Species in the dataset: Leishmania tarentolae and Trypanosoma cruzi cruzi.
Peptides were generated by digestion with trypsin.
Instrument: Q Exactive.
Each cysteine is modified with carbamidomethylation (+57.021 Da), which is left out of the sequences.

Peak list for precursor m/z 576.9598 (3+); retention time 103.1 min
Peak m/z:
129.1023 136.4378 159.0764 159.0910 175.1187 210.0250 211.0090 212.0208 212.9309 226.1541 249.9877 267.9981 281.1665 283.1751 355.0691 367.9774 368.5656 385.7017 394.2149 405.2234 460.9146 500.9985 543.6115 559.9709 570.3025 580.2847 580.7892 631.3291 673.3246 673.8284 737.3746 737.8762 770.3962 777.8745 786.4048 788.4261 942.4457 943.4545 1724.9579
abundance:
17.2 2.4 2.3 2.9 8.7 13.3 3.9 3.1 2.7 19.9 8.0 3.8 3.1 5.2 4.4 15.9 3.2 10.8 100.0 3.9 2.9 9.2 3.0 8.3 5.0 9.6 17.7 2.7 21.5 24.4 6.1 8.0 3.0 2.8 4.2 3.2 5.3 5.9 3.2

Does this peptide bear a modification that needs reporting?
No modifications to list.

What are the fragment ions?
175.1187	y1 +R
405.2234	y3 +MV
281.1665	y4^2+ +R
394.2149	y6^2+ +PE
580.2847	y9^2+ +WAD
673.3246	y10^2+ +W
737.3746	y11^2+ +K
159.0764	b2 +TG
570.3025	b5 +PKW
942.4457	b8 +WAD
777.8745	b13^2+
770.3962	y6-NH3
385.7017	y6-NH3^2+
226.1541	int. PK
283.1751	int. GPK
159.0910	imm(W)
673.8284	y10^2+ iso1
737.8762	y11^2+ iso1
943.4545	b8 iso1

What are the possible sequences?
TGPKWWADPERMVR (confidence 99%)

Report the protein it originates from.
Uncharacterized protein (C3747_22g93, A0A2V2XD18, Trypanosoma cruzi), residues 27 to 40.

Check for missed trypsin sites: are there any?
2 skipped, after K4 and R11.